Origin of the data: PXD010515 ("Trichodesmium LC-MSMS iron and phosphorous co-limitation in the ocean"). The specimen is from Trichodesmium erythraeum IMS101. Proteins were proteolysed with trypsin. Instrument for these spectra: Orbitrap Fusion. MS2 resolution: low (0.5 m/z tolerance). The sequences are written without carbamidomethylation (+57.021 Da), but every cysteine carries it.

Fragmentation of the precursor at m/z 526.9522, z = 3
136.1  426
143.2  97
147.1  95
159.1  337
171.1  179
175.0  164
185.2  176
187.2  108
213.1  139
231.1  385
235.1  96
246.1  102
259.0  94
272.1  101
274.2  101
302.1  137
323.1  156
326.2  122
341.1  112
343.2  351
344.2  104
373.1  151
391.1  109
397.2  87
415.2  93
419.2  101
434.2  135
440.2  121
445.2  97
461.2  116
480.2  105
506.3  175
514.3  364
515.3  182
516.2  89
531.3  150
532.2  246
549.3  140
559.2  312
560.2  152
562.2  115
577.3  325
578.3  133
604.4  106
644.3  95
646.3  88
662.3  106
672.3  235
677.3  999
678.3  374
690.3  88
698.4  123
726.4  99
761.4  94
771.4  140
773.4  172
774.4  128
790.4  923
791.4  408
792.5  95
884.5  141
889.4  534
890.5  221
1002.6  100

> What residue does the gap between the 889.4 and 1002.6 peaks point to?
Measured gap 113.2 versus residue mass 113.1: a match to leucine or isoleucine (L/I).

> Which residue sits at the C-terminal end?
Lysine, K.

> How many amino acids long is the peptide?
It has 12 residues.

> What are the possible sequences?
1) QFDWIVIYNRPK | 0.99

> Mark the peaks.
147.1,y1
514.3,y4
677.3,y5
790.4,y6
889.4,y7
445.2,y7^2
1002.6,y8
726.4,y11^2
391.1,b3
577.3,b4
690.3,b5
773.4,y6-17
259.0,b2-17
373.1,b3-18
559.2,b4-18
672.3,b5-18
771.4,b6-18
662.3,a5
136.1,immonium Y
159.1,immonium W
578.3,b4 13C
678.3,y5 13C
791.4,y6 13C
890.5,y7 13C